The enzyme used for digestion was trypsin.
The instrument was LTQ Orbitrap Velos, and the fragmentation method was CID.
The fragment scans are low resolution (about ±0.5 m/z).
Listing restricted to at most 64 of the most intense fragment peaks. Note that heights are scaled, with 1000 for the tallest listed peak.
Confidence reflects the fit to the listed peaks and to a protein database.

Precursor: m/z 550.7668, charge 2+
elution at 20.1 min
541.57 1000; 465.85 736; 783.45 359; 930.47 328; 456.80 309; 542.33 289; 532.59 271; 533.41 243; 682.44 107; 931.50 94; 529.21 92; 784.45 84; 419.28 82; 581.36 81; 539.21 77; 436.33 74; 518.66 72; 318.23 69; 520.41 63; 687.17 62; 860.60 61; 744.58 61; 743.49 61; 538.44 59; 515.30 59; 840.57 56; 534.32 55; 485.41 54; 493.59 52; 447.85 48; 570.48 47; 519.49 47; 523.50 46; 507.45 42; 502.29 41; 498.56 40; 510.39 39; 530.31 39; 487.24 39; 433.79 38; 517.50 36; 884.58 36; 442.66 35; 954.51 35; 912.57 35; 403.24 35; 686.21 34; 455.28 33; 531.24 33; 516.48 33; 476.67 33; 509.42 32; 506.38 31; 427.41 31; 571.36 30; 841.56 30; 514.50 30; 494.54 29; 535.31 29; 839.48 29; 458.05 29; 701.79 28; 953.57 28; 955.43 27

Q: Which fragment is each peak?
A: y5 at 581.36; y6 +T at 682.44; y7 +T at 783.45; y8 +M[+15.9949] at 930.47; y8++ at 465.85; b3 +AVM[+15.9949] at 318.23; b4 +T at 419.28; b5 +T at 520.41; b9 at 954.51; y8-H2O at 912.57; y8-H2O++ at 456.80; b5-H2O at 502.29; parent-H2O++ at 541.57; y7 isotope at 784.45; y8 isotope at 931.50; b9 isotope at 955.43

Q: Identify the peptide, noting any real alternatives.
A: AVM[+15.9949]TTDTFAK (99%)

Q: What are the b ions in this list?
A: b3, b4, b5 and b9.

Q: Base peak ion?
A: At m/z 541.57: parent-H2O++, corresponding to the whole peptide after loss of water.

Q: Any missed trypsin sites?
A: There are none.

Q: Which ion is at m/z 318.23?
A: m/z 318.23 is identified as b3, representing the first 3 residues (AVM), charge 1+.